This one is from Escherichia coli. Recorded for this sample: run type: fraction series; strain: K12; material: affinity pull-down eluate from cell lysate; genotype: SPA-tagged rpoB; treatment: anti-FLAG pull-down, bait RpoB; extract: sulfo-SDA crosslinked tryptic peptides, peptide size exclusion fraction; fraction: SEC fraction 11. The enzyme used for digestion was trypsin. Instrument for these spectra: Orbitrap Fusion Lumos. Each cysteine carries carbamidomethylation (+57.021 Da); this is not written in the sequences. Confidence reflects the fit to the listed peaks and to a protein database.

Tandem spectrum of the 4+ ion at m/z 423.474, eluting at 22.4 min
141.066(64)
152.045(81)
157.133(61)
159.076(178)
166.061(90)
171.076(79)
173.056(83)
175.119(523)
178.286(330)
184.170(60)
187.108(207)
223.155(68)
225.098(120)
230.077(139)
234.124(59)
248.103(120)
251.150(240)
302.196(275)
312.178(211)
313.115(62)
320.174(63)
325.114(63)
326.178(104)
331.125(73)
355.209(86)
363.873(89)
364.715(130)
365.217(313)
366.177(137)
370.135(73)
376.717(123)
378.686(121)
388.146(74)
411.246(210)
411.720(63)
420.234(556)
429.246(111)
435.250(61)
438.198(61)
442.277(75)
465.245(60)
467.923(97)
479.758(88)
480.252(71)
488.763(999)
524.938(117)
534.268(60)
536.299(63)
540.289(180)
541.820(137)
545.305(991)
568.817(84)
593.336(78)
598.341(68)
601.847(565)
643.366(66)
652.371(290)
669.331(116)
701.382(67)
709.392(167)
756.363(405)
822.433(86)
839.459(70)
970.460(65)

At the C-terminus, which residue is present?
It is arginine (R).

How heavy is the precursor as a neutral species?
By the relation M = (m/z − 1.00728) × 4, M is 1689.867 Da.

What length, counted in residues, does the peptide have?
A total of 15 residues.

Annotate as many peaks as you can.
m/z 141.066: b2-H2O
m/z 159.076: b2
m/z 173.056: internal-GD
m/z 175.119: y1
m/z 223.155: internal-IH-CO
m/z 225.098: internal-HS
m/z 230.077: internal-DN
m/z 251.150: internal-IH
m/z 313.115: internal-DNT-H2O
m/z 326.178: y8 3+
m/z 331.125: internal-DNT
m/z 363.873: y9 3+
m/z 370.135: b4-H2O
m/z 376.717: y6 2+
m/z 388.146: b4
m/z 411.720: y7-NH3 2+
m/z 420.234: y7 2+
m/z 435.250: y11 3+
m/z 479.758: y8-H2O 2+
m/z 480.252: y8-NH3 2+
m/z 488.763: y8 2+
m/z 536.299: y9-H2O 2+
m/z 545.305: y9 2+
m/z 593.336: y10-NH3 2+
m/z 598.341: y5-NH3
m/z 601.847: y10 2+
m/z 643.366: y11-H2O 2+
m/z 652.371: y11 2+
m/z 709.392: y12 2+
m/z 822.433: y7-NH3
m/z 839.459: y7

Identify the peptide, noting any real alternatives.
TGDNTLIHSHGINRR (prob. 99%)

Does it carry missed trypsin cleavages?
Count: 1. Location: after R14.